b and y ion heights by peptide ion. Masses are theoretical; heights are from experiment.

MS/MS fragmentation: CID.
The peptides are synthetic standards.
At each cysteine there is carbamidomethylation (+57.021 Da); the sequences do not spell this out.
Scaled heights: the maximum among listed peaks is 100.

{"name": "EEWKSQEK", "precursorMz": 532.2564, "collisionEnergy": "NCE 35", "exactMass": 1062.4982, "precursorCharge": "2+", "mzs": [403.214, 491.246, 805.420, 619.341, 467.735, 459.204, 917.400, 259.092, 394.682, 404.214, 445.172, 276.155, 788.357, 660.299, 573.267, 934.463], "intensities": [100, 64, 52, 27, 22, 21, 15, 11, 9, 8, 8, 5, 5, 4, 3, 1], "assignment": ["y6++", "y4", "y6", "y5", "y7++", "b7++", "b7", "b2", "b6++", "y3", "b3", "y2", "b6", "b5", "b4", "y7"]}

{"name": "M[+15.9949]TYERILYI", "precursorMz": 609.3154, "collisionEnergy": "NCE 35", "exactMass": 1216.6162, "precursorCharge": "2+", "mzs": [543.768, 923.466, 295.165, 462.236, 810.381, 1086.529, 249.090, 969.540, 405.694, 408.249, 521.333, 806.477, 541.196, 677.434, 697.297, 412.154], "intensities": [100, 60, 32, 11, 9, 7, 5, 4, 3, 3, 3, 3, 2, 2, 2, 1], "assignment": ["b8++", "b7", "y2", "b7++", "b6", "b8", "b2", "y7", "b6++", "y3", "y4", "y6", "b4", "y5", "b5", "b3"]}

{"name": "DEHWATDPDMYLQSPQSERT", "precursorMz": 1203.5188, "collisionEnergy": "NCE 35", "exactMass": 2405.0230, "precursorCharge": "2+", "mzs": [1551.711, 855.327, 804.385, 1081.484, 1339.631, 717.353, 1146.005, 639.252, 1045.527, 568.215, 1838.823, 932.443, 1067.406, 1602.653, 1666.738, 1767.785, 740.300, 382.136, 1361.510, 1474.594, 1689.685, 1012.955, 1208.591, 1143.990, 492.241, 1454.658], "intensities": [100, 54, 24, 22, 21, 18, 15, 14, 14, 12, 12, 11, 11, 11, 11, 11, 10, 7, 7, 7, 6, 5, 5, 3, 1, 1], "assignment": ["y13", "b7", "y7", "y18++", "y11", "y6", "y19++", "b5", "y9", "b4", "y16", "y8", "b9", "b13", "y14", "y15", "b6", "b3", "b11", "b12", "b14", "y17++", "y10", "b19++", "y4", "y12"]}

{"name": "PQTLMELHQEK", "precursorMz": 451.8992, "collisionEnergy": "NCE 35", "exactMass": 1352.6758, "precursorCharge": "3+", "mzs": [564.790, 327.682, 440.250, 541.273, 226.119, 700.333, 628.819, 654.357, 271.140, 514.266, 604.292, 404.214, 571.291, 783.400, 914.440, 147.113, 457.724, 475.742, 539.771, 276.155, 392.203, 813.417], "intensities": [100, 90, 53, 47, 30, 27, 23, 23, 20, 20, 20, 17, 13, 13, 13, 7, 7, 7, 7, 3, 3, 3], "assignment": ["y9++", "y5++", "b4", "y4", "b2", "b6", "y10++", "y5", "y4++", "y8++", "b10++", "y3", "b5", "y6", "y7", "y1", "y7++", "b8++", "b9++", "y2", "y6++", "b7"]}

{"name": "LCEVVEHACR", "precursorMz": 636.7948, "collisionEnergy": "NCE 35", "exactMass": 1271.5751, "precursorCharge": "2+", "mzs": [771.357, 672.288, 543.246, 999.468, 580.253, 870.425, 403.165, 406.187, 502.233, 274.122, 500.237, 867.403, 335.150, 938.440, 601.301, 730.344, 1098.471, 435.716, 336.648, 386.182], "intensities": [100, 90, 66, 61, 55, 46, 33, 30, 28, 27, 18, 16, 15, 12, 11, 8, 7, 5, 2, 2], "assignment": ["y6", "y5", "y4", "y8", "y9++", "y7", "b3", "y3", "b4", "b2", "y8++", "b7", "y2", "b8", "b5", "b6", "b9", "y7++", "y5++", "y6++"]}